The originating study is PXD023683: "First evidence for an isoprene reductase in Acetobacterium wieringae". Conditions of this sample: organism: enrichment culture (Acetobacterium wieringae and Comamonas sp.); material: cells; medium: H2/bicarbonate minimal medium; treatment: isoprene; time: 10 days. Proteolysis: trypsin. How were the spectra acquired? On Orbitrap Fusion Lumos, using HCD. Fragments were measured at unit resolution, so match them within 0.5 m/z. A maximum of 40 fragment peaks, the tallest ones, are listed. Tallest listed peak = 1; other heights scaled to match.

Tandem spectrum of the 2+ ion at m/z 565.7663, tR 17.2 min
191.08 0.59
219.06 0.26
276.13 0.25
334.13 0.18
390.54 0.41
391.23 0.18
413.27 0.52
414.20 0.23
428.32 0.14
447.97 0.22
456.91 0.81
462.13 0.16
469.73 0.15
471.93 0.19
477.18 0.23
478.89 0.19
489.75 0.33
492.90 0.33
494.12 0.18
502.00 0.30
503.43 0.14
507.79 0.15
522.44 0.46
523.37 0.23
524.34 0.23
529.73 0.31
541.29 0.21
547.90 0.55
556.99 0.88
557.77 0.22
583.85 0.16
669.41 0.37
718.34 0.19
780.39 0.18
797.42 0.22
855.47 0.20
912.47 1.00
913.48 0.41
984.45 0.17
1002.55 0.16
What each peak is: 276.13 (y2), 413.27 (y3), 541.29 (y4), 669.41 (y5), 797.42 (y6), 912.47 (y7), 456.91 (y7++), 522.44 (y8++), 219.06 (b2), 334.13 (b3), 462.13 (b4), 718.34 (b6), 855.47 (b7), 428.32 (b7++), 984.45 (b8), 492.90 (b8++), 524.34 (y4-NH3), 780.39 (y6-NH3), 191.08 (a2), 556.99 (precursor-H2O++), 913.48 (y7 M+1)
Candidate peptides:
- SMDQKQHEK, probability 0.99
PTMs: none | Molecular formula: C45H75N15O17S | Calculated mass: 1129.5186 Da | Matched intensity: 63% | Bonds covered: 8 of 8 | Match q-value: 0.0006 | Measured neutral mass: 1129.518 Da